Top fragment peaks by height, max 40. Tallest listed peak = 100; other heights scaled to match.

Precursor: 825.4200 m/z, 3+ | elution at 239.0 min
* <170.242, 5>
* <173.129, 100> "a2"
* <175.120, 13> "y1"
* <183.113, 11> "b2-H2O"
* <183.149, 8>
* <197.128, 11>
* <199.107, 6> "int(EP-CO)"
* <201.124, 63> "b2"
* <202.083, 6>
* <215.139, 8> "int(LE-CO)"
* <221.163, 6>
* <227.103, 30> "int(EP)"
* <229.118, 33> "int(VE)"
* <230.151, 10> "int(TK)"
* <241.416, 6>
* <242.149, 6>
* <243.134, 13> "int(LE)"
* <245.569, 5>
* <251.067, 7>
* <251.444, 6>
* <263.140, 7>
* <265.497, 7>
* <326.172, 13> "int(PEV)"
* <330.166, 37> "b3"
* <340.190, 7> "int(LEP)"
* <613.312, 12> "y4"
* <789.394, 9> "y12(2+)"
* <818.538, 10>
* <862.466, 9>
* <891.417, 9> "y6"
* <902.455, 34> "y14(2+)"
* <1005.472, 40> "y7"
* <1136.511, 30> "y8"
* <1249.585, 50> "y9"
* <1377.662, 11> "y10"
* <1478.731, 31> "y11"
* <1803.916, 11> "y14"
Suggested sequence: TVEVLEPEVTKLMNFMYFQR (0.99)
Modifications: none; Elemental formula: C113H176N26O32S2; Precursor error: -0.1 ppm; Intensity explained: 85%; From protein: Cytoplasmic FMR1-interacting protein 1 (CYFIP1, Q7L576); Residues: 111-130; Taxon: Homo sapiens; Precursor neutral mass: 2473.238 Da; Stretches of unproven order: T1-V2, V4-E6, P7-E8, F15-M16, Y17-Q19

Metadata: The sample was obtained from Homo sapiens. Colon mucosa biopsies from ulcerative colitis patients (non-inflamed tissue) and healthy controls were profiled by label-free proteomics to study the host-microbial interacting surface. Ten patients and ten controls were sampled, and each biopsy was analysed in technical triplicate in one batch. The sample: material: colon mucosa biopsy (sigmoid); clinical group: ulcerative colitis (non-inflamed tissue); method: nanoLC C18, Q Exactive Plus, positive DDA, label-free. Cleaved with trypsin. Fragmentation = HCD.